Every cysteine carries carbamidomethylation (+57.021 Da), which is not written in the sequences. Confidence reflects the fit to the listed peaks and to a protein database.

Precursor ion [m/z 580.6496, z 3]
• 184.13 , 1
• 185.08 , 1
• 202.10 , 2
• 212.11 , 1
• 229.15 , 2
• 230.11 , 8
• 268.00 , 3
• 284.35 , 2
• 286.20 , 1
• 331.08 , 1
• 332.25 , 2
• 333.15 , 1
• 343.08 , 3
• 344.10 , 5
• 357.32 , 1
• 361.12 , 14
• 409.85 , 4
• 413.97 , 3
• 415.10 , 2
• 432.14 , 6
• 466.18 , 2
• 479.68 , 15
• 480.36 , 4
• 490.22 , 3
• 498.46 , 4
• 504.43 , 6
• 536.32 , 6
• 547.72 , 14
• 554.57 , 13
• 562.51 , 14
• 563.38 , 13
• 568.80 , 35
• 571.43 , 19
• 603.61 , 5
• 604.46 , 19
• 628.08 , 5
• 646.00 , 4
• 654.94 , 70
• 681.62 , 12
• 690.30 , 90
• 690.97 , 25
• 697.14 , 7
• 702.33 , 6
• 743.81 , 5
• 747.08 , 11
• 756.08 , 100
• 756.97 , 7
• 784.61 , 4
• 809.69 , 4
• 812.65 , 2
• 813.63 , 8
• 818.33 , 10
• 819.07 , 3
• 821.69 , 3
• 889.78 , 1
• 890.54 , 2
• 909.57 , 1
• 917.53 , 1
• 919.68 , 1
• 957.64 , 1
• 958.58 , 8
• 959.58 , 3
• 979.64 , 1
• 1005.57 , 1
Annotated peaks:
y4: 490.22
y5: 603.61
y8: 958.58
y8++: 479.68
y9++: 547.72
y10++: 604.46
y11++: 654.94
y12++: 690.30
y13++: 756.08
y14++: 813.63
b2: 230.11
b3: 361.12
b4: 432.14
b10++: 568.80
b13++: 743.81
y12-H2O++: 681.62
y13-H2O++: 747.08
b3-H2O: 343.08
b3-NH3: 344.10
y8 isotope: 959.58
Possible peptides:
#1 NDMATIK(+8.01)PEEIVHVK(+8.01) 99%
Modifications: a heavy SILAC label on K7 and a heavy SILAC label on K15 | Molecular formula: C63[13C]12H126N16[15N]4O24S | Error: +0.6 ppm | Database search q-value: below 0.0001 | Precursor neutral mass: 1738.927 Da | Residues whose order the peaks leave open: P8-E10, V12-H13, V14-K15

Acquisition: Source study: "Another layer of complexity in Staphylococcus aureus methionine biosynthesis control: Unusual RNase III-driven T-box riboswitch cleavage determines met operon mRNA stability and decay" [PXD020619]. The sample was prepared from Staphylococcus aureus subsp. aureus str. Newman. The sample: strain: Newman; material: cells; medium: chemically defined medium without methionine; treatment: methionine addition after methionine deprivation; dose: 10 mM methionine. Proteins were cut into peptides with trypsin. Low-resolution MS/MS; allow 0.5 m/z on fragment masses.